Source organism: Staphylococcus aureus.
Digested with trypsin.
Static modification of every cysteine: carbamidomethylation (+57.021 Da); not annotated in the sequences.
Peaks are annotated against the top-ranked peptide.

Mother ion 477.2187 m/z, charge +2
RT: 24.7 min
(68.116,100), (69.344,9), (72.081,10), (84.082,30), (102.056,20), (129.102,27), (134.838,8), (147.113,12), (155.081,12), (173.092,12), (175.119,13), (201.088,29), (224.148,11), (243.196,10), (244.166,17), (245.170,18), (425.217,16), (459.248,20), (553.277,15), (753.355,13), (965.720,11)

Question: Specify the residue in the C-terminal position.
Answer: Arginine, written R.

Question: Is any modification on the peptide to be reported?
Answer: The answer is no.

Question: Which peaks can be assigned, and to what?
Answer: y1 +R (175.12); y3 +SY (425.22); y4 +Q (553.28); y6 +AE (753.36); b2 +EA (201.09); a1 (102.06); a2 (173.09)

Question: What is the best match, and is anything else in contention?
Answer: EAAEQSYR 0.99

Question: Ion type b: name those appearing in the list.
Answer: b2.

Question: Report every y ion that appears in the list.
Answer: y1, y3, y4 and y6.

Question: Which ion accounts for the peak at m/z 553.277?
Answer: Ion y4 is the peak at m/z 553.277: the last 4 residues (QSYR), charge 1+.

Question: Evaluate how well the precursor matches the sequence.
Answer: We calculate m/z 477.2198, so the error is -2.3 ppm.